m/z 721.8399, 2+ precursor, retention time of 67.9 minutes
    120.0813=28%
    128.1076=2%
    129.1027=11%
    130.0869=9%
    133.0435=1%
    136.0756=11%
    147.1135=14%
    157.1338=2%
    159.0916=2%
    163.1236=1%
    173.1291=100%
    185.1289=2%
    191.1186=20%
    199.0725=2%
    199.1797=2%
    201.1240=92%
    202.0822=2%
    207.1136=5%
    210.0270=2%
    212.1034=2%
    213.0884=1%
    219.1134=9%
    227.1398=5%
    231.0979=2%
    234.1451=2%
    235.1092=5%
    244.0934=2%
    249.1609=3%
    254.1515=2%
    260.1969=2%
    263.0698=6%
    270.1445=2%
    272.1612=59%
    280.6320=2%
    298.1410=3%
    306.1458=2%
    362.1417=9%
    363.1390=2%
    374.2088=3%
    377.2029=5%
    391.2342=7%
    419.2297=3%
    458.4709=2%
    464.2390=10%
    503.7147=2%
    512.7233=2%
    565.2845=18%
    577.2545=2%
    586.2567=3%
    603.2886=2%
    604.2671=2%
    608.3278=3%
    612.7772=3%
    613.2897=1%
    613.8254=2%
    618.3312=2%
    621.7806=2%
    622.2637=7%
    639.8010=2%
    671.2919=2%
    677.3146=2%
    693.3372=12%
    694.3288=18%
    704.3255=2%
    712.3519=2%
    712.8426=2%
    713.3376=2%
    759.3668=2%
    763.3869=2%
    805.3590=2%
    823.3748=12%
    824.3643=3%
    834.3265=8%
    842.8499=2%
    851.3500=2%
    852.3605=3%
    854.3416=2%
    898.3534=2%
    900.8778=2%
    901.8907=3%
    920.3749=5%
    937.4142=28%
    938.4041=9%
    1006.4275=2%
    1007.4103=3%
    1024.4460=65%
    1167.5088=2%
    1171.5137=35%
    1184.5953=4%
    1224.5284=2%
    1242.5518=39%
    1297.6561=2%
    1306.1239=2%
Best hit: SLAFSNEETSTEK
Estimated probability: 0.99
Alternative assignments: none
Mods: none
Theoretical neutral mass: 1441.6573 Da
Precursor error: +5.5 ppm
Share of listed intensity explained: 79%
Backbone bonds with an ion: 10 of 12
Taxon: Homo sapiens
Residues the ladder does not order: S1-L2, T11-E12
Peaks accounted for: y1 = 147.1135, y3 = 377.2029, y4 = 464.2390, y5 = 565.2845, y6 = 694.3288, y7 = 823.3748, y8 = 937.4142, y9 = 1024.4460, y9²⁺ = 512.7233, y10 = 1171.5137, y10²⁺ = 586.2567, y11 = 1242.5518, y11²⁺ = 621.7806, b2 = 201.1240, b3 = 272.1612, b4 = 419.2297, y1-H2O = 129.1027, y1-NH3 = 130.0869, y7-H2O = 805.3590, y9-H2O = 1006.4275, y9-NH3 = 1007.4103, y10-H2O²⁺ = 577.2545, y11-H2O²⁺ = 612.7772, b3-H2O = 254.1515, a2 = 173.1291, a4 = 391.2342, int LA-CO = 157.1338, int LA = 185.1289, int AF-CO = 191.1186, int SN = 202.0822, int FS-CO = 207.1136, int ET-H2O = 213.0884, int AF = 219.1134, int ET = 231.0979, int FS = 235.1092, int NE = 244.0934, int AFS = 306.1458, imm. F = 120.0813

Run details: Species of origin: Homo sapiens. Experimental condition: material: colorectal tissue, microdissected cells (FFPE); clinical group: adenoma. Note that fragmentation was by HCD.